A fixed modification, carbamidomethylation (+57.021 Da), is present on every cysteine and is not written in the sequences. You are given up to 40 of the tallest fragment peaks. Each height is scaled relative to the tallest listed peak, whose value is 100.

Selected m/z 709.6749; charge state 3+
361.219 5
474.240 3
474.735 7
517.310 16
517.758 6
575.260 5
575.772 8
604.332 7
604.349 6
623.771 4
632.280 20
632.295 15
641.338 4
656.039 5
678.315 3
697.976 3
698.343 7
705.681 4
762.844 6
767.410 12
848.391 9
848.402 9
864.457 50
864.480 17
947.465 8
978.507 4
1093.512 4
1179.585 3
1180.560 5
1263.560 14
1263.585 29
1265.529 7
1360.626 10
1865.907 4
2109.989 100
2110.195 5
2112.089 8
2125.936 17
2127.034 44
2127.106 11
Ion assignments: y3 = 361.219; y5 = 517.310; y6 = 604.349; y7 = 767.410; y8 = 864.457; y9 = 978.507; y10 = 1093.512; y11 = 1180.560; b9 = 848.402; b10 = 947.465; b10²⁺ = 474.240; b11²⁺ = 517.758; b12²⁺ = 575.260; b13 = 1263.560; b13²⁺ = 632.295; b14 = 1360.626; b19 = 1865.907; b13-NH3²⁺ = 623.771; precursor = 2127.034
Match: VSHHGASTAVSDNPYSGVVSR, probability 99%
Formula: C89H139N29O32 | Monoisotopic mass: 2126.0141 Da | Precursor mass error: -5.3 ppm | Cleavages seen: 10 of 20 | Residues whose order the peaks leave open: V1-A9, G17-V18, S20-R21

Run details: The digest was prepared with trypsin. Run on autoflex, fragmented with CID.